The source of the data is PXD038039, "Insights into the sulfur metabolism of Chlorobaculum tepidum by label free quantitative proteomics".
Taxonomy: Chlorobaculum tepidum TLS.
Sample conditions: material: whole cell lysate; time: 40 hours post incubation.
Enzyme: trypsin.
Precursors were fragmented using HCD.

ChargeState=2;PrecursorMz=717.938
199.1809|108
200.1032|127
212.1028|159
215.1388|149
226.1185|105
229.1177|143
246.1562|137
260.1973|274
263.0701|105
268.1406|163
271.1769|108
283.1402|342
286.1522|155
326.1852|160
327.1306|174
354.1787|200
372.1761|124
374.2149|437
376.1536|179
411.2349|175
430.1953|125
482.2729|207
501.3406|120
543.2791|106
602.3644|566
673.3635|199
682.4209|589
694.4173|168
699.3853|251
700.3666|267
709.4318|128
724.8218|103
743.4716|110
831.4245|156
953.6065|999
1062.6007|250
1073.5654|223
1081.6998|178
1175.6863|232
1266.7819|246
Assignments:
260.1973 → y2 +LK
501.3406 → y5 +AGL
743.4716 → y7 +IE
953.6065 → y9 +PL
1081.6998 → y10 +K
1266.7819 → y13 +GGA
682.4209 → y14++ +P
226.1185 → b3 +APG
283.1402 → b4 +G
354.1787 → b5 +A
482.2729 → b6 +K
1062.6007 → b12
1175.6863 → b13 +L
326.1852 → a5
709.4318 → parent-NH3++
212.1028 → int. PGG
411.2349 → int. PGGAK
Likeliest peptide: APGGAKPLIEAGLLK, 0.99
Molecular formula: C66H115N17O18
Calculated monoisotopic mass: 1433.8606 Da
Share of listed intensity explained: 51%
Backbone bonds with an ion: 10 of 14
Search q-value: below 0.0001
Measured neutral mass: 1433.861 Da
Order taken from the database: P7-L8, I9-E10, A11-G12, L14-K15